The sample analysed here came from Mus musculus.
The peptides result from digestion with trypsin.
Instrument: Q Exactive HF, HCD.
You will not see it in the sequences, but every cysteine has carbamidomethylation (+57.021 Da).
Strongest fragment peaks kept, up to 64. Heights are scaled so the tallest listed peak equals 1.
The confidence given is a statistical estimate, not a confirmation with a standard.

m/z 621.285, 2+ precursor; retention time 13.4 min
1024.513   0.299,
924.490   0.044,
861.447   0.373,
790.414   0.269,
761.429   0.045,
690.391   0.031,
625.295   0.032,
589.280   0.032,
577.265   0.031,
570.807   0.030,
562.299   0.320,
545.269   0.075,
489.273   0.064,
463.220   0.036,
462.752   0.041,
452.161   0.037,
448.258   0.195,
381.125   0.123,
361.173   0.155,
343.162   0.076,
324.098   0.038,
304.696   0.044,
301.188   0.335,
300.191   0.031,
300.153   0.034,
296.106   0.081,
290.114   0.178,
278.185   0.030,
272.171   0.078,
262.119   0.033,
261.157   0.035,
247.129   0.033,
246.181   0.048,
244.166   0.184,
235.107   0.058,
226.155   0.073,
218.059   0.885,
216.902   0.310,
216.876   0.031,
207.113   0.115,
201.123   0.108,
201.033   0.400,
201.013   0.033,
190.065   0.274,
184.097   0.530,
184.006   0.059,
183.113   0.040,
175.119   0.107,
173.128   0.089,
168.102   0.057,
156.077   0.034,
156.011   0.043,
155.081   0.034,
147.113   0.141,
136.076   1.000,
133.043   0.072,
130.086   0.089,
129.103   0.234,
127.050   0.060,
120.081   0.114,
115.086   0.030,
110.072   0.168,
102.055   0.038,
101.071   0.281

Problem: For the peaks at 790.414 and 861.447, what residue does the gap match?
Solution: Here the gap is 71.033, a match for alanine (A) with its residue mass of 71.037.

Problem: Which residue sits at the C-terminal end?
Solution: Lysine, K.

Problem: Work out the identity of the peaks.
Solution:
- 147.113: y1 +K
- 244.166: y2 +P
- 301.188: y3 +G
- 448.258: y4 +F
- 562.299: y5 +N
- 790.414: y6 +K(succ)
- 861.447: y7 +A
- 1024.513: y8 +Y
- 218.059: b2 +GC
- 381.125: b3 +Y
- 452.161: b4 +A
- 129.103: y1-18
- 130.086: y1-17
- 226.155: y2-18
- 545.269: y5-17
- 190.065: a2
- 155.081: internal GP
- 207.113: internal YA-28
- 235.107: internal YA
- 262.119: internal NF
- 300.153: internal AK(succ)
- 343.162: internal K(succ)N
- 463.220: internal YAK(succ)
- 577.265: internal YAK(succ)N
- 120.081: F immonium
- 133.043: C(cam) immonium
- 136.076: Y immonium

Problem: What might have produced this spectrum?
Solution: GCYAK(succ)NFGPK - almost certain

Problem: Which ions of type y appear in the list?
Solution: y1, y2, y3, y4, y5, y6, y7 and y8.

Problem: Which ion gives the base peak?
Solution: m/z: 136.076 | Ion: Y immonium | Description: the immonium ion of tyrosine